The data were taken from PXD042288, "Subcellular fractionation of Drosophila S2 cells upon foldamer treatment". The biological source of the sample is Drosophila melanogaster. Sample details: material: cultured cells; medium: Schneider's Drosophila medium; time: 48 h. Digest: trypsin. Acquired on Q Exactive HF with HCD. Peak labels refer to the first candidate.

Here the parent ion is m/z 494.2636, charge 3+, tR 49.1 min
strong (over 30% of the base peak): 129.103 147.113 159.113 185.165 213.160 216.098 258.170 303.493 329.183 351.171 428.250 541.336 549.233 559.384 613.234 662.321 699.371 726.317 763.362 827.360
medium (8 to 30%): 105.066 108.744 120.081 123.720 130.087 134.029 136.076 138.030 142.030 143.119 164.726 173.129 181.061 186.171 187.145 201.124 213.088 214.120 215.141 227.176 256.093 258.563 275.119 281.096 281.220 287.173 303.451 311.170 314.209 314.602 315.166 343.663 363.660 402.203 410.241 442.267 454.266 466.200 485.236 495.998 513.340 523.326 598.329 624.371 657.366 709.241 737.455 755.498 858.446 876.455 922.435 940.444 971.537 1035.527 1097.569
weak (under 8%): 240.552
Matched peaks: 129.103 is y1-H2O, 130.087 is y1-NH3, 147.113 is y1, 185.165 is a2, 186.171 is a2 M+1, 213.160 is b2, 287.173 is y3-CH4SO, 311.170 is int SQL-H2O, 315.166 is int VSQ, 329.183 is int SQL, 351.171 is y3, 363.660 is y6^2, 410.241 is b4-H2O, 428.250 is b4, 442.267 is int SQLL, 466.200 is y4, 513.340 is a5, 523.326 is b5-H2O, 541.336 is b5, 549.233 is y5-CH4SO, 613.234 is y5, 662.321 is y6-CH4SO, 726.317 is y6, 737.455 is b7-H2O, 763.362 is y7-CH4SO, 827.360 is y7, 876.455 is y8-CH4SO, 922.435 is y8-H2O, 940.444 is y8, 1035.527 is y9-H2O
Rank 1: IVSQLLTLM(ox)DGM(ox)K
Probability correct: 0.99
Theoretical neutral mass: 1479.7677 Da | Bonds covered: 9 of 12 | Observed mass: 1479.769 Da | Residues whose order the peaks leave open: I1-V2, S3-Q4, G11-M12